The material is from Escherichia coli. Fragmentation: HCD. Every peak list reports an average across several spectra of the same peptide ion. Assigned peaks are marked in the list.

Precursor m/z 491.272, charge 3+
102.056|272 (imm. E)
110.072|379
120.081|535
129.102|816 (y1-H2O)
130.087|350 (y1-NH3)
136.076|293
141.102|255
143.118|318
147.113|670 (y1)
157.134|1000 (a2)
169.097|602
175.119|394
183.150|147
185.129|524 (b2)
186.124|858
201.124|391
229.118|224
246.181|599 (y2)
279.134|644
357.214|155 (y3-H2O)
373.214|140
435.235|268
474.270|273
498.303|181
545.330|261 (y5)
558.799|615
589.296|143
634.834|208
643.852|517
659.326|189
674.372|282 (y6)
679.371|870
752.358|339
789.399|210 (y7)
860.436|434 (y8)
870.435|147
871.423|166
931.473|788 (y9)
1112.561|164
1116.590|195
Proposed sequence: IAGIK(cm)AADEGLEVK
ID confidence: 99%
Modifications: carboxymethylation on K5; Calculated mass: 1470.7930 Da; Intensity explained: 40%; Backbone bonds with an ion: 8 of 13; Protein match: Bifunctional purine biosynthesis protein PurH (purH, P15639); Residues: 456-469; Protein's organism: Escherichia coli; Order not fixed by the main ion series: I1-A2, G3-K5, G10-E12